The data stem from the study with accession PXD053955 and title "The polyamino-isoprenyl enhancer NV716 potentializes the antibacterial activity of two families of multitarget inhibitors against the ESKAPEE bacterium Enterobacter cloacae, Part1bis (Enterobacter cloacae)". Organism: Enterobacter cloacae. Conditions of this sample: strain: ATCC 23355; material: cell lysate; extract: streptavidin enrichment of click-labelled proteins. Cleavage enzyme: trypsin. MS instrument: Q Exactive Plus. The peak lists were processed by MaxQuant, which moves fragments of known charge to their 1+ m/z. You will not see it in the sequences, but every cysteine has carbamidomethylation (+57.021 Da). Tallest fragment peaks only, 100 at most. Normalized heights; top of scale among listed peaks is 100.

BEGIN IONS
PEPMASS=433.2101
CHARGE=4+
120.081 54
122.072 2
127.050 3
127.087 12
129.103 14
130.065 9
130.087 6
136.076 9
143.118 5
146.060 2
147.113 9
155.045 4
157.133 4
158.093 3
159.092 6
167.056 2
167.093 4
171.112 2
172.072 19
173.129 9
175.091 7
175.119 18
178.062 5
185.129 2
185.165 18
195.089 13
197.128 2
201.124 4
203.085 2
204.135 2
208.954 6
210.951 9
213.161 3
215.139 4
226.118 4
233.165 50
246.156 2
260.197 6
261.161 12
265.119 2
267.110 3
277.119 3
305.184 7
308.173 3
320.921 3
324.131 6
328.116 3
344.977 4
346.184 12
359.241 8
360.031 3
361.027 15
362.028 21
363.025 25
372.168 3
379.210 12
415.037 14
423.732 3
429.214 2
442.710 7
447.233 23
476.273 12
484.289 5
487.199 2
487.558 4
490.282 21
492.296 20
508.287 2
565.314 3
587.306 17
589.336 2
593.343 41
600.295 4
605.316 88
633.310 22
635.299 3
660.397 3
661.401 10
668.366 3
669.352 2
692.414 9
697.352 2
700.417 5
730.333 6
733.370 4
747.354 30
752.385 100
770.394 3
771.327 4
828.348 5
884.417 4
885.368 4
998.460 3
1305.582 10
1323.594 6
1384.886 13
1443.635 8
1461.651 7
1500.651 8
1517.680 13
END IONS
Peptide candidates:
1. VIGHEYFHNWTGNR (prob. 0.99)
Chemical formula: C79H108N24O21
Theoretical neutral mass: 1728.8121 Da
Intensity explained: 27%
Cleavages seen: 9 of 13
Precursor neutral mass: 1728.811 Da
Fragment ions: imm F 120.081 | imm Y 136.076 | y1-NH3+ 158.093 | imm W 159.092 | y1+ 175.119 | a2+ 185.165 | b2+ 213.161 | int. IGH 308.173 | int. GHE 324.131 | y3+ 346.184 | y7++ 442.710 | y4+ 447.233 | int. GHEY 487.199 | y11+++ 487.558 | y5+ 633.310 | y6-NH3+ 730.333 | y6+ 747.354 | y7+ 884.417 | y10-H2O+ 1305.582 | y10+ 1323.594 | y11-NH3+ 1443.635 | y12-NH3+ 1500.651 | y12+ 1517.680